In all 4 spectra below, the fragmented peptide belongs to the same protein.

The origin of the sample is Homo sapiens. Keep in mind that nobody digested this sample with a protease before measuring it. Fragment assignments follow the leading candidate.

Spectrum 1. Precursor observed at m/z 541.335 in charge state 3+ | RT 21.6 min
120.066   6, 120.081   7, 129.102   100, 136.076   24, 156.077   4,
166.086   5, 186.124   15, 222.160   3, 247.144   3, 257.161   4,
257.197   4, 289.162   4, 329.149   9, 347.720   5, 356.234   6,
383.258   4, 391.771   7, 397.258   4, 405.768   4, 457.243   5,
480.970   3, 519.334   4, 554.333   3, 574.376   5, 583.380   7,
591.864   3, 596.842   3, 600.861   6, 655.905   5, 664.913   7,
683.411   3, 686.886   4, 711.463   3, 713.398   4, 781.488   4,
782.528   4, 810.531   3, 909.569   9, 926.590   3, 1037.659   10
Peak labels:
* 166.09 = y1
* 329.15 = y2
* 457.24 = y3
* 713.40 = y6
* 257.20 = b2
* 129.10 = b2^2
* 711.46 = b6
* 356.23 = b6^2
* 810.53 = b7
* 405.77 = b7^2
* 1037.66 = b10
* 519.33 = b10^2
* 583.38 = b11^2
* 347.72 = b6-NH3^2
* 397.26 = b7-NH3^2
* 574.38 = b11-H2O^2
* 186.12 = internal GK
* 257.16 = internal AGK
* 120.08 = immonium F
* 136.08 = immonium Y
Hits:
1) KKARVQVVAGKKYF (99%)

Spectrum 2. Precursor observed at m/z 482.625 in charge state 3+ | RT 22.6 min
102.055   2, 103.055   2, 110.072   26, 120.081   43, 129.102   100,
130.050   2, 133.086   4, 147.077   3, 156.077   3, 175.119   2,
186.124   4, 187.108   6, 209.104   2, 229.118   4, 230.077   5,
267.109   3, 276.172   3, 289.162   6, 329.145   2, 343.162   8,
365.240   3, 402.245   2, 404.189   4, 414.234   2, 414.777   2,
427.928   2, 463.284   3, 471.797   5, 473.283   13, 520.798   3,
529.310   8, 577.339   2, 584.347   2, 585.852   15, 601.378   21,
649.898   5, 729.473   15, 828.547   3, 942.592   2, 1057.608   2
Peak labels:
* 147.08 = y1
* 402.25 = y3
* 473.28 = y4
* 601.38 = y5
* 729.47 = y6
* 365.24 = y6^2
* 828.55 = y7
* 414.78 = y7^2
* 942.59 = y8
* 471.80 = y8^2
* 1057.61 = y9
* 529.31 = y9^2
* 585.85 = y10^2
* 649.90 = y11^2
* 276.17 = b2
* 130.05 = y1-NH3
* 229.12 = y2-NH3
* 584.35 = y5-NH3
* 463.28 = y8-NH3^2
* 520.80 = y9-NH3^2
* 577.34 = y10-NH3^2
* 186.12 = b3-H2O^2
* 230.08 = internal DN
* 329.15 = internal DNV
* 343.16 = internal IDN
* 120.08 = immonium F
Hits:
1) FKIDNVKKARVQ (99%)

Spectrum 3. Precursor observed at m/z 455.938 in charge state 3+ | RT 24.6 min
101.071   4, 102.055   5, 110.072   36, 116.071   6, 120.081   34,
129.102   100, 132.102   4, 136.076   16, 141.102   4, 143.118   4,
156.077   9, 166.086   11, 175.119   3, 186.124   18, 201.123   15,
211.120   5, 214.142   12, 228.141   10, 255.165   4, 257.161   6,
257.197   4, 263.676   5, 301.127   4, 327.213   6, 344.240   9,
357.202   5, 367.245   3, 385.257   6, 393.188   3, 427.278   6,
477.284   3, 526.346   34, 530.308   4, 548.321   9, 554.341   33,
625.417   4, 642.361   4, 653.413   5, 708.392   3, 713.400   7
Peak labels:
* 166.09 = y1
* 642.36 = y5
* 713.40 = y6
* 357.20 = y6^2
* 327.21 = b3
* 228.14 = b4^2
* 554.34 = b5
* 653.41 = b6
* 211.12 = b2-NH3
* 526.35 = a5
* 625.42 = a6
* 257.16 = internal AGK
* 385.26 = internal AGKK
* 477.28 = internal GKKY
* 101.07 = immonium Q
* 120.08 = immonium F
* 136.08 = immonium Y
Hits:
1) ARVQVVAGKKYF (99%)

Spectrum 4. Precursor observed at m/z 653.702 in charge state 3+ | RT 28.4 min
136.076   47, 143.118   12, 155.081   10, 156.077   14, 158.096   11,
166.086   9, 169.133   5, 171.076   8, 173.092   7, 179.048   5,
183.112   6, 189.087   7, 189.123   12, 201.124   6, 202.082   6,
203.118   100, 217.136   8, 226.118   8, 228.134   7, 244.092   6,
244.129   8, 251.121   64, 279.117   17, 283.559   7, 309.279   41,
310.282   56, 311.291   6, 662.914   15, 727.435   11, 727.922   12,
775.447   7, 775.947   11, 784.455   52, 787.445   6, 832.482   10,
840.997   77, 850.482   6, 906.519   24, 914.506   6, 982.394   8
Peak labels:
* 189.12 = y2
* 662.91 = y12^2
* 727.44 = y13^2
* 784.46 = y14^2
* 841.00 = y15^2
* 906.52 = y16^2
* 279.12 = b2
* 850.48 = b14^2
* 914.51 = b16^2
* 775.45 = y14-H2O^2
* 775.95 = y14-NH3^2
* 832.48 = y15-NH3^2
* 251.12 = a2
* 228.13 = internal LN
* 244.09 = internal NE
Hits:
1) FMLNEVKRAQRQVVAGL (99%)

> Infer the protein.
Kininogen-1 (KNG1, P01042).

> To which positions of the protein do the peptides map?
FMLNEVKRAQRQVVAGL (177-193), FKIDNVKKARVQ (299-310), KKARVQVVAGKKYF (305-318), ARVQVVAGKKYF (307-318).

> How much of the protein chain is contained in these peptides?
They cover 6% of the protein, 37 of its 644 residues.